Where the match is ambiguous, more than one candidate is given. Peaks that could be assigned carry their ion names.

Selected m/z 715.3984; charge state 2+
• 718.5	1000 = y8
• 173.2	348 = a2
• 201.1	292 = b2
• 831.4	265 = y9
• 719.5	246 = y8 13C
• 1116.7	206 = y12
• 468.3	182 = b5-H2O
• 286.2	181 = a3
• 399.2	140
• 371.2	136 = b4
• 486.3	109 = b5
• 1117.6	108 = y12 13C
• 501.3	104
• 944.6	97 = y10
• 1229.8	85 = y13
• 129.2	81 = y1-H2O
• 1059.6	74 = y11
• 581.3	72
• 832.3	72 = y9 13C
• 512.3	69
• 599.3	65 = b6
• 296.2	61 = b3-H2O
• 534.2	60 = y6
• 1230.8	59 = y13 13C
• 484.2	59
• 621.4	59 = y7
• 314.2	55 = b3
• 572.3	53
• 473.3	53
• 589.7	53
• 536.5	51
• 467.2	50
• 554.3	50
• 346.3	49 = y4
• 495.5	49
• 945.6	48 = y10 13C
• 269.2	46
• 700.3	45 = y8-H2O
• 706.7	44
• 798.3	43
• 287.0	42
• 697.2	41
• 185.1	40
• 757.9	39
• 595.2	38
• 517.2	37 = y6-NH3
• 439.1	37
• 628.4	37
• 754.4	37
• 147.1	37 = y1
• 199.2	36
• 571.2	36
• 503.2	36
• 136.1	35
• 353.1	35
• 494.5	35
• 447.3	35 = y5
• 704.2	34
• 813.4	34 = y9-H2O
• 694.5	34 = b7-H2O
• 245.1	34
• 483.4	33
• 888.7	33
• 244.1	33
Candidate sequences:
  SILGN(+0.98)IIPSSTGAAK, probability 98%
PTMs: deamidation on N5; Calculated monoisotopic mass: 1428.7824 Da; Backbone bonds with an ion: 11 of 14; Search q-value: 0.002; Protein: Glyceraldehyde-3-phosphate dehydrogenase (Ccel_2275, B8I4V8); Protein's organism: Ruminiclostridium cellulolyticum; Measured neutral mass: 1428.782 Da

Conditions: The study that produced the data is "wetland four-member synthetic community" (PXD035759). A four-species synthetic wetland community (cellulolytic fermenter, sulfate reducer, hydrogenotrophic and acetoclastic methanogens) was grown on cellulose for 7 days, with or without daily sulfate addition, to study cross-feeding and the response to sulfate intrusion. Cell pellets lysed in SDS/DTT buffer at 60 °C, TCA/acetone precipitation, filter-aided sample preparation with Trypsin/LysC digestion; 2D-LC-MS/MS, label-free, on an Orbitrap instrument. Conditions of this sample: organism: Ruminiclostridium cellulolyticum + Desulfovibrio vulgaris + Methanospirillum hungatei + Methanosaeta concilii; strain: H10 + Hildenborough + JF-1 + GP6; material: cells (quad-culture cell pellet); medium: modified VM medium with 10 g/L cellulose. The proteins were cleaved with trypsin. The spectra come from LTQ Orbitrap Elite, and fragmentation was by HCD. Fragments were measured at unit resolution, so match them within 0.5 m/z.